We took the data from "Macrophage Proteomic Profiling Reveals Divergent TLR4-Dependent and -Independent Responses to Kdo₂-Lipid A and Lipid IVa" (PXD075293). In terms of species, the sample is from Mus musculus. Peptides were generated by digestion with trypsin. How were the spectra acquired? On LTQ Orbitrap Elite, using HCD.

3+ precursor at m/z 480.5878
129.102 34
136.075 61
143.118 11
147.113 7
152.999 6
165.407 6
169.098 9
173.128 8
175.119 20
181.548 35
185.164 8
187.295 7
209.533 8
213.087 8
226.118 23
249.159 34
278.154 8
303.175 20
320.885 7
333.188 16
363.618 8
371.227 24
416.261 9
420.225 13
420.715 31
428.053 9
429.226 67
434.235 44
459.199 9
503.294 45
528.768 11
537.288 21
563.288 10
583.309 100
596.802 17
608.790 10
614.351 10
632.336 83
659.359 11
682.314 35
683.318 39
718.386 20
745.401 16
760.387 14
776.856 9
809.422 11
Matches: {"KELPDPQESIQR": "secure"}
PTMs: none; Precursor error: -0.0 ppm; Explained intensity: 45%; Organism: Bos taurus
Fragment annotation:
129.102 34 none
136.075 61 none
143.118 11 none
147.113 7 none
152.999 6 none
165.407 6 none
169.098 9 none
173.128 8 none
175.119 20 y1+
181.548 35 none
185.164 8 none
187.295 7 none
209.533 8 none
213.087 8 internal PD
226.118 23 internal PQ
249.159 34 none
278.154 8 none
303.175 20 y2+
320.885 7 none
333.188 16 none
363.618 8 none
371.227 24 b3+
416.261 9 y3+
420.225 13 y7-H2O++
420.715 31 y7-NH3++
428.053 9 none
429.226 67 y7++
434.235 44 none
459.199 9 none
503.294 45 y4+
528.768 11 none
537.288 21 none
563.288 10 none
583.309 100 b5+
596.802 17 none
608.790 10 none
614.351 10 none
632.336 83 y5+
659.359 11 none
682.314 35 none
683.318 39 none
718.386 20 none
745.401 16 none
760.387 14 y6+
776.856 9 none
809.422 11 none